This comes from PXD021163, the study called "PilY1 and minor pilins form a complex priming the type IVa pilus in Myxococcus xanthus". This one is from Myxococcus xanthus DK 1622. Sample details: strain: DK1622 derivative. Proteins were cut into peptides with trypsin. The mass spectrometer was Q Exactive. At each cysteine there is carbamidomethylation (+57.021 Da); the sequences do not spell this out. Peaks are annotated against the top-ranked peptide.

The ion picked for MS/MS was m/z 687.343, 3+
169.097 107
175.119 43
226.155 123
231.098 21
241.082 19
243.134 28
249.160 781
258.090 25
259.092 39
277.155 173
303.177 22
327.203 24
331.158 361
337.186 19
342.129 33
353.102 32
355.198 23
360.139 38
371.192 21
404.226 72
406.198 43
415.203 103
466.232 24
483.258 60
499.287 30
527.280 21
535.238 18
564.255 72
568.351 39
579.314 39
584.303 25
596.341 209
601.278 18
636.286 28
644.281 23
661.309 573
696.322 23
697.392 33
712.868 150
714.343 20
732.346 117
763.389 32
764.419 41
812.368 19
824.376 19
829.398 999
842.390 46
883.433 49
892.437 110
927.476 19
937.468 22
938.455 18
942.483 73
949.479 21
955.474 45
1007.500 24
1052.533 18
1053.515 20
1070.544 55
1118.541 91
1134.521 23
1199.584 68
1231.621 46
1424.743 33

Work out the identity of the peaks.
175.119: y1, 303.177: y3, 404.226: y4, 564.255: y5, 661.309: y6, 331.158: y6(2+), 732.346: y7, 829.398: y8, 415.203: y8(2+), 942.483: y9, 1070.544: y10, 1199.584: y11, 1424.743: y13, 712.868: y13(2+), 763.389: y14(2+), 892.437: y16(2+), 277.155: b2, 406.198: b3, 535.238: b4, 636.286: b5, 1118.541: b9, 1231.621: b10, 644.281: y6-NH3, 812.368: y8-NH3, 1052.533: y10-H2O, 1053.515: y10-NH3, 883.433: y16-H2O(2+), 249.160: a2, 169.097: internal-PA, 226.155: internal-PK, 231.098: internal-ET, 241.082: internal-EE-H2O, 243.134: internal-IE, 258.090: internal-PC, 259.092: internal-EE, 327.203: internal-TPK, 337.186: internal-PKE-H2O, 342.129: internal-EET-H2O, 355.198: internal-PKE, 360.139: internal-EET, 371.192: internal-EQL, 483.258: internal-PKEQ, 499.287: internal-KEQL, 596.341: internal-PKEQL

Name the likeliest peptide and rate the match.
YIEETPKEQLPAPCTGAR [confident, 99%]

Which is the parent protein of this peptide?
Penicillin acylase family protein (MXAN_2906, Q1D8A6), residues 143 to 160.

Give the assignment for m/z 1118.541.
Identity of m/z 1118.541: b9 - the first 9 residues (YIEETPKEQ), charge 1+.

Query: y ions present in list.
y1, y3, y4, y5, y6, y7, y8, y9, y10, y11, y13, y14 and y16.